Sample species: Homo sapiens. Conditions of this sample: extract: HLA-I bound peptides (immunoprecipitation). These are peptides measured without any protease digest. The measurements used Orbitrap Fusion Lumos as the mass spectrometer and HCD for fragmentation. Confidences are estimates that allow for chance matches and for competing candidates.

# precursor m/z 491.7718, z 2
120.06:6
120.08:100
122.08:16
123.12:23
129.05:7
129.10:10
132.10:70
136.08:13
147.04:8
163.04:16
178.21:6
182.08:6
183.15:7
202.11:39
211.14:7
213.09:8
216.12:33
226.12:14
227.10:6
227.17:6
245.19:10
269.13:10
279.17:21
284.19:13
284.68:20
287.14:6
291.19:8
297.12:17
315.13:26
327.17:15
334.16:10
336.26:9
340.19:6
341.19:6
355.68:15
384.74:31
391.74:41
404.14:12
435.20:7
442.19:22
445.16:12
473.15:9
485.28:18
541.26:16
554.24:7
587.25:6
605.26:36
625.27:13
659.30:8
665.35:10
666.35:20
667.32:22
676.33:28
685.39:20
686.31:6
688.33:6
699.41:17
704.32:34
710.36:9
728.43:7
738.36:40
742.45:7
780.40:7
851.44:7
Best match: APDGHFLIL
Confidence: 95%
Modified residues: none
Chemical formula: C47H71N11O12
Precursor error: +0.7 ppm
Bond coverage: 3 of 8
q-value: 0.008
Protein match: Telomerase protein component 1 (TEP1, Q99973)
Position in protein: 2379-2387
Peak labels:
132.10 → y1+
245.19 → y2+
625.27 → b6+
738.36 → b7+
851.44 → b8+
227.17 → y2-H2O+
710.36 → a7+
554.24 → int(PDGHF)
667.32 → int(PDGHFL)
120.08 → immonium F